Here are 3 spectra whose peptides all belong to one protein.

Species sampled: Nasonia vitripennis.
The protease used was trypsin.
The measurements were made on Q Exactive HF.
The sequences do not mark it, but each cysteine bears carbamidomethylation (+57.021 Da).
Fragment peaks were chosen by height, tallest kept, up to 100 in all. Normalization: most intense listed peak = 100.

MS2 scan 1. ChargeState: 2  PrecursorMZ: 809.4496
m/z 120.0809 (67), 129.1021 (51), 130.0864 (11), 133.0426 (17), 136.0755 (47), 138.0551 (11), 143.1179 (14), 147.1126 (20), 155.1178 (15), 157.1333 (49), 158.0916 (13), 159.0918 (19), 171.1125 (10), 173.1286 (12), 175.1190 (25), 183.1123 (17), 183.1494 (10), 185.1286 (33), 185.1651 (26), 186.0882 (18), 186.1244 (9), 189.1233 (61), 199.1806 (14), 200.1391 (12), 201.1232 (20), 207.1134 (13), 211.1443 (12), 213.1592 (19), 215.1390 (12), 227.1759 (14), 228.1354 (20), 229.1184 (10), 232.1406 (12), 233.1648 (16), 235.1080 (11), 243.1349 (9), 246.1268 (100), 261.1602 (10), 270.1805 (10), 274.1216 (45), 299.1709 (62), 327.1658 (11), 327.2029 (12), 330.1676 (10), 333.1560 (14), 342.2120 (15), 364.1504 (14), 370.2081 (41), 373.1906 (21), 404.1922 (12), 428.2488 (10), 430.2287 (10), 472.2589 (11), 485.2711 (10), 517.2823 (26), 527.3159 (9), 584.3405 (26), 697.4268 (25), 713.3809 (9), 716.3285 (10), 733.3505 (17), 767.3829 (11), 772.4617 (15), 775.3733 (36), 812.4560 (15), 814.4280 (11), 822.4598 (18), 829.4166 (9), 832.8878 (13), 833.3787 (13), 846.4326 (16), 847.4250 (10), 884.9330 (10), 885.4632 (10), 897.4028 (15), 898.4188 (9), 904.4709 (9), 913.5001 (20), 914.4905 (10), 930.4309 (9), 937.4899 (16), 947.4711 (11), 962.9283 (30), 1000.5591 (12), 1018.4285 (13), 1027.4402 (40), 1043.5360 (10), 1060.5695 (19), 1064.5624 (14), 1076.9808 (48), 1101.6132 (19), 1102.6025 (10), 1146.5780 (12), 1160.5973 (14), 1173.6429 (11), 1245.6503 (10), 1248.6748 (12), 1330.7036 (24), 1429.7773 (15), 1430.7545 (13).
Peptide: AINAFTDIGKELGVIG - 0.99
Assignments:
F immonium 120.08
a2 157.13
y2-18 171.11
b2 185.13
y2 189.12
y3-18 270.18
b3 299.17
y4-18 327.20
internal-TDI 330.17
internal-NAF 333.16
a4 342.21
internal-FTD 364.15
b4 370.21
internal-IGKE 428.25
b5 517.28
y7-18 697.43
b7-17 716.33
b7 733.35
y8 772.46
b8-17 829.42
b8 846.43
y10 1000.56
y11 1101.61
b11 1160.60
y12 1248.67
b13 1330.70
b14 1429.78

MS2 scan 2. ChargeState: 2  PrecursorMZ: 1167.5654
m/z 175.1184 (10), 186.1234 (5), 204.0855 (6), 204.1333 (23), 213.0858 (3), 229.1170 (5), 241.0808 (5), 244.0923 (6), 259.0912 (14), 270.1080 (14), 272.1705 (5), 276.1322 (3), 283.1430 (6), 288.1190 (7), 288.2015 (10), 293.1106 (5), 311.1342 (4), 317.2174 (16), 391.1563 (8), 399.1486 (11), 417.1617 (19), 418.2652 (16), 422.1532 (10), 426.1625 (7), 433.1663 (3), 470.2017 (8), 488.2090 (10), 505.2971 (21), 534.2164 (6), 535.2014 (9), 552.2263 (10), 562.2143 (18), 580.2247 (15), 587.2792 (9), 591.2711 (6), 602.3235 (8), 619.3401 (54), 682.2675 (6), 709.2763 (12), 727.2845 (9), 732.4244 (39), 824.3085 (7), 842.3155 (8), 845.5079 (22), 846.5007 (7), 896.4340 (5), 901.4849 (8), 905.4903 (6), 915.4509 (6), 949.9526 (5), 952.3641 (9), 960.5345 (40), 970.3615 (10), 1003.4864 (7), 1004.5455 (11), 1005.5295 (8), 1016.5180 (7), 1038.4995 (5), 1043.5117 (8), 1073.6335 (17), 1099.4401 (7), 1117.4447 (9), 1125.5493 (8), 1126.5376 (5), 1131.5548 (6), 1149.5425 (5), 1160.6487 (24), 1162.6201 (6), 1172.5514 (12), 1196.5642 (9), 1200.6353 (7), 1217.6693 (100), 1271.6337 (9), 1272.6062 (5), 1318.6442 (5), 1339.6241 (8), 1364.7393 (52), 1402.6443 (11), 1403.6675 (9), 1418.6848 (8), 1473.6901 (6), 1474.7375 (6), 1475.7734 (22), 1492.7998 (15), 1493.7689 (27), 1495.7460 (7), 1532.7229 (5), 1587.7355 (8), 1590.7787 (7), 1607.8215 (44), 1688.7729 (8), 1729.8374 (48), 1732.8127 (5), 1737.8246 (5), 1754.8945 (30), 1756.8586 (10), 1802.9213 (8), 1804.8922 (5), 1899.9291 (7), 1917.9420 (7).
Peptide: GTEEYFDQFGSIDIINSTLGK - 0.99
Assignments:
y2-18 186.12
y2 204.13
internal-ID 229.12
internal-EE-18 241.08
internal-DQ 244.09
internal-EE 259.09
b3-18 270.11
internal-QF 276.13
b3 288.12
internal-EY 293.11
y3 317.22
b4-18 399.15
b4 417.16
y4 418.27
internal-EEY 422.15
internal-YFD 426.16
y5 505.30
a5 552.23
b5-18 562.21
b5 580.22
y6 619.34
b6-18 709.28
b6 727.28
y7 732.42
b7-18 824.31
b7 842.32
y8 845.51
b8-18 952.36
y9 960.53
b9-18 1099.44
b9 1117.44
y11 1160.65
y12-17 1200.64
y12 1217.67
y13 1364.74
y14-17 1475.77
y14 1492.80
y15 1607.82
y16 1754.89
y17-18 1899.93
y17 1917.94

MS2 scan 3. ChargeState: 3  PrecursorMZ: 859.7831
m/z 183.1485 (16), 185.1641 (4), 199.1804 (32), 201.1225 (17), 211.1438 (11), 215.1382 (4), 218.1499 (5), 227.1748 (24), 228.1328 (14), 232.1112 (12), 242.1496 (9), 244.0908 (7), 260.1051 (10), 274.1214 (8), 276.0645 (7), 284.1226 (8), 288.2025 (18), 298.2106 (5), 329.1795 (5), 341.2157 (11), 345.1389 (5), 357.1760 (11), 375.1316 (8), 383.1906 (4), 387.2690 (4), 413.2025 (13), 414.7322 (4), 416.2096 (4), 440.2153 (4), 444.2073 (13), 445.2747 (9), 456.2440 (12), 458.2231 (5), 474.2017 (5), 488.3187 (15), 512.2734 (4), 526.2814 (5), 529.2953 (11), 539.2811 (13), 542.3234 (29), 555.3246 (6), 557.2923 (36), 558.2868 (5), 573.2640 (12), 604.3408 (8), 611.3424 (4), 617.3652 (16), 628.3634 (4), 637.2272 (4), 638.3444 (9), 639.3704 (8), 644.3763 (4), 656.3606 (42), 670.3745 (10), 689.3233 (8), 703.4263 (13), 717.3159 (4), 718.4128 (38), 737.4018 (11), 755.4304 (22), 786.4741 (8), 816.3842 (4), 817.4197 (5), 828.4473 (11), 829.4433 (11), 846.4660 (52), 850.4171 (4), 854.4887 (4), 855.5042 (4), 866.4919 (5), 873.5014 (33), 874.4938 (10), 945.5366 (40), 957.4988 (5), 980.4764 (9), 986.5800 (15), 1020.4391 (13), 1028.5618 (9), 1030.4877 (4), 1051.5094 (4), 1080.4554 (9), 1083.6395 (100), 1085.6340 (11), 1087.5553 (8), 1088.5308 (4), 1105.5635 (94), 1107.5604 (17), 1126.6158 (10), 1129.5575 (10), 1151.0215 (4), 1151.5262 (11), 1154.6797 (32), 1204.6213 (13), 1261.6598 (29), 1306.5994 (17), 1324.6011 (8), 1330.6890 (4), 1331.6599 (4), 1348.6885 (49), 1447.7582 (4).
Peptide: LIATDGVFSM[Oxidation]DGTVAPLSDIINLAK - 0.90
Assignments:
a2 199.18
y2-17 201.12
y2 218.15
b2 227.17
b3 298.21
internal-GTVA 329.18
internal-IIN 341.22
internal-ATDG 345.14
internal-PLSD 413.20
y4 445.27
internal-DIIN 456.24
y10^2+ 542.32
internal-PLSDII 639.37
b7 670.37
y7 786.47
y8 873.50
y9 986.58
b10 1051.51
y10 1083.64
y11 1154.68
b13-18 1306.60
b13 1324.60

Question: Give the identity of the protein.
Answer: 2-amino-3-ketobutyrate coenzyme A ligase, mitochondrial (100121329, A0A7M7G9W3).

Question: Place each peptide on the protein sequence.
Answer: LIATDGVFSMDGTVAPLSDIINLAK (190-214), GTEEYFDQFGSIDIINSTLGK (237-257), AINAFTDIGKELGVIG (396-411).

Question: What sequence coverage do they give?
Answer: Coverage = 62/411 residues = 15%.